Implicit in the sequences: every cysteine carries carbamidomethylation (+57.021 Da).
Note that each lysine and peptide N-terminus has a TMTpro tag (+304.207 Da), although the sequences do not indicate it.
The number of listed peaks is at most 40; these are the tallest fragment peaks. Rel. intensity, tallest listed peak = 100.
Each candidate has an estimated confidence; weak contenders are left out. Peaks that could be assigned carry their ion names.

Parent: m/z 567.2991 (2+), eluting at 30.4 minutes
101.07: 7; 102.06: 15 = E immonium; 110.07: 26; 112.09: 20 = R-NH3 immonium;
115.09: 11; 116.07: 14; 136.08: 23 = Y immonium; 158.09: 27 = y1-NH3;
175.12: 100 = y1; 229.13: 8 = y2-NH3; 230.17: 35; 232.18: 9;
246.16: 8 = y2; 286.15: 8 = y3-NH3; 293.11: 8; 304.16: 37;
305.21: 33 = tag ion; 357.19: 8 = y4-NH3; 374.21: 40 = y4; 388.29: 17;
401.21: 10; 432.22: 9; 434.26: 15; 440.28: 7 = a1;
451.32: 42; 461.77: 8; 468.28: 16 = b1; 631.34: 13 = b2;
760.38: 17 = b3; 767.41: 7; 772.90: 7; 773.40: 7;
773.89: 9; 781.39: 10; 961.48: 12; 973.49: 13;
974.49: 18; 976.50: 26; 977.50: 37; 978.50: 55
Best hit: YYEAGAR, probability 0.98
Matched intensity: 43% | Bonds covered: 5 of 6 | Observed mass: 1132.584 Da | Order taken from the database: A4-G5

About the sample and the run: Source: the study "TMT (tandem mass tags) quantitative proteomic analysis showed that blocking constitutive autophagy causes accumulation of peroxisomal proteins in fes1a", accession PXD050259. Source species: Arabidopsis thaliana. Sample details: material: seedlings; medium: MS solid medium. Protein cleavage by trypsin. Fragmentation by HCD; spectra measured on Q Exactive HF.